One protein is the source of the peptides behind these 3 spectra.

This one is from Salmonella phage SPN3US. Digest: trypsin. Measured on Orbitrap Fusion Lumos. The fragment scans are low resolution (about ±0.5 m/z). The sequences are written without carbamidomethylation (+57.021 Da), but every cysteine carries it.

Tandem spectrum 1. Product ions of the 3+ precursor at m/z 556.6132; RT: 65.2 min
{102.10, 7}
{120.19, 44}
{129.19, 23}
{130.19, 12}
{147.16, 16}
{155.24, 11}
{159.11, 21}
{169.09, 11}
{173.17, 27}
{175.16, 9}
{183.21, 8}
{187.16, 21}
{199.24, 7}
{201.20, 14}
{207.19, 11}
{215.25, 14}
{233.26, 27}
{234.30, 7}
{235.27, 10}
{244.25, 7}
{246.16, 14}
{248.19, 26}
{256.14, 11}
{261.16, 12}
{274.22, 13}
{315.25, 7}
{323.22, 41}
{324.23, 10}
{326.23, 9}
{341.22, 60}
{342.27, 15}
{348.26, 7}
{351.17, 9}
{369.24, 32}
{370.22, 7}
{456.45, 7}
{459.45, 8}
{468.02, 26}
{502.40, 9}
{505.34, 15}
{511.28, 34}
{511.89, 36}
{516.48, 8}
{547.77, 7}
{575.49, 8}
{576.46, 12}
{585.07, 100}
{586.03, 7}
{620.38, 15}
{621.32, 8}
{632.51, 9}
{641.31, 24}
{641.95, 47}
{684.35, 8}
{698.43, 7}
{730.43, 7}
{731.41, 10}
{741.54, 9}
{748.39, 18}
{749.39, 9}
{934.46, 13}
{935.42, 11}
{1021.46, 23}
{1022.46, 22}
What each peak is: 147.16 -> y1 +K; 248.19 -> y2 +T; 505.34 -> y4 +KE; 620.38 -> y5 +D; 748.39 -> y6 +Q; 934.46 -> y7 +W; 468.02 -> y7++; 1021.46 -> y8 +S; 511.28 -> y8++; 341.22 -> y8+++; 585.07 -> y9++ +F; 641.31 -> y10++ +L; 741.54 -> y12++ +SI; 187.16 -> b2 +EG; 274.22 -> b3 +S; 129.19 -> y1-H2O; 730.43 -> y6-H2O; 731.41 -> y6-NH3; 502.40 -> y8-H2O++; 632.51 -> y10-H2O++; 169.09 -> b2-H2O; 256.14 -> b3-H2O; 369.24 -> b4-H2O; 102.10 -> a1; 246.16 -> a3; 120.19 -> F immonium; 159.11 -> W immonium; 370.22 -> b4-H2O 13C; 621.32 -> y5 13C; 749.39 -> y6 13C
Likeliest peptide: EGSILFSWQDKETK
How sure: firm

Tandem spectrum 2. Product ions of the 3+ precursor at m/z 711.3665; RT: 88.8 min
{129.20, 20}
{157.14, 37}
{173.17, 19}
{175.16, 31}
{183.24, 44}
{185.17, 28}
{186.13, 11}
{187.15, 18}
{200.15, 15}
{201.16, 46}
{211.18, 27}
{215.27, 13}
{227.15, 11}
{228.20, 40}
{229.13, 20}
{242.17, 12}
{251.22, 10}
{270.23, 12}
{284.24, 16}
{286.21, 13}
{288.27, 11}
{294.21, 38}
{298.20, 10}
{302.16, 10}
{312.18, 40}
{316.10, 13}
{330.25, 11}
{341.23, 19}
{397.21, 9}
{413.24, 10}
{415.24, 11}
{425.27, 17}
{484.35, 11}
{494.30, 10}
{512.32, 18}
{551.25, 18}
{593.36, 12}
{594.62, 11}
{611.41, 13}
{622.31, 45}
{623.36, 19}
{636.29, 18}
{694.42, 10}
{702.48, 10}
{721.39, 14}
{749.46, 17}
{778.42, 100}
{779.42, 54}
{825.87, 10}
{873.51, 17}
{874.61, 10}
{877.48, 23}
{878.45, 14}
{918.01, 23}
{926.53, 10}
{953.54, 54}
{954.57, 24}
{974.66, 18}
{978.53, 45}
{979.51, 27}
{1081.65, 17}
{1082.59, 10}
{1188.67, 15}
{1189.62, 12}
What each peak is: 175.16 -> y1 +R; 551.25 -> y4 +NFD; 622.31 -> y5 +A; 721.39 -> y6 +V; 778.42 -> y7 +G; 877.48 -> y8 +V; 978.53 -> y9 +T; 1188.67 -> y11 +PI; 330.25 -> b3 +EVT; 157.14 -> y1-H2O; 211.18 -> b2-H2O; 425.27 -> b4-H2O; 611.41 -> b6-H2O; 926.53 -> b9-H2O; 201.16 -> a2; 302.16 -> a3; 415.24 -> a4; 512.32 -> b5-H2O or b10-H2O++; 623.36 -> y5 13C; 779.42 -> y7 13C; 878.45 -> y8 13C; 1189.62 -> y11 13C
Likeliest peptide: EVTLSVDAEPITVGVANFDR
How sure: firm

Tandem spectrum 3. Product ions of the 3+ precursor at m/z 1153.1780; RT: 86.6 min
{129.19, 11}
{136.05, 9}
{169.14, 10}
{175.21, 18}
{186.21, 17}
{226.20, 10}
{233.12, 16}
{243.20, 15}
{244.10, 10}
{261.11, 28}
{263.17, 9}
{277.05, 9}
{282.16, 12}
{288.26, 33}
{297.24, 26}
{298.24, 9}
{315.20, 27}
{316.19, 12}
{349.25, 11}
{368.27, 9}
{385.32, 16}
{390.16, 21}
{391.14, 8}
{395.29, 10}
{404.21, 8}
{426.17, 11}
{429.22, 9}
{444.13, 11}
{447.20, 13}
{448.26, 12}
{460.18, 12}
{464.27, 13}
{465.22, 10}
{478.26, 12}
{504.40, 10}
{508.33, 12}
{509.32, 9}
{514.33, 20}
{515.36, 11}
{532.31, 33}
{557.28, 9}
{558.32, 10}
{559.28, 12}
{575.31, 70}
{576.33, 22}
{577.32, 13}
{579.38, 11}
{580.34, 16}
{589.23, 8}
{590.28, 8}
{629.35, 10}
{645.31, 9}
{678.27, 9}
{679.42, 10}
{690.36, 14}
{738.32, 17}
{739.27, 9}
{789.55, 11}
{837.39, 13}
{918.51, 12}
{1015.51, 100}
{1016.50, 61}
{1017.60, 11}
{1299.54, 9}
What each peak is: 175.21 -> y1 +R; 288.26 -> y2 +I; 504.40 -> y4 +SE; 575.31 -> y5 +A; 690.36 -> y6 +D; 789.55 -> y7 +V; 395.29 -> y7++; 918.51 -> y8 +E; 1015.51 -> y9 +P; 508.33 -> y9++; 1299.54 -> y11 +FH; 261.11 -> b2 +ME; 390.16 -> b3 +E; 447.20 -> b4 +G; 738.32 -> b6 +QY; 837.39 -> b7 +V; 243.20 -> b2-H2O; 429.22 -> b4-H2O; 233.12 -> a2; 557.28 -> b5-H2O or y5-H2O; 558.32 -> y5-NH3 or b5-NH3; 136.05 -> Y immonium; 576.33 -> y5 13C; 739.27 -> b6 13C; 1016.50 -> y9 13C
Likeliest peptide: MEEGQYVVVDNDENEFM[Oxidation]LFHPEVDASEIR
How sure: firm

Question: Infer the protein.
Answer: Uncharacterized protein (SPN3US_0110, G5DEK3).

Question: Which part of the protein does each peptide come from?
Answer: EVTLSVDAEPITVGVANFDR (14-33), MEEGQYVVVDNDENEFMLFHPEVDASEIR (34-62), EGSILFSWQDKETK (63-76).

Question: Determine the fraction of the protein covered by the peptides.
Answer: Of 105 residues, they cover 63 (60%).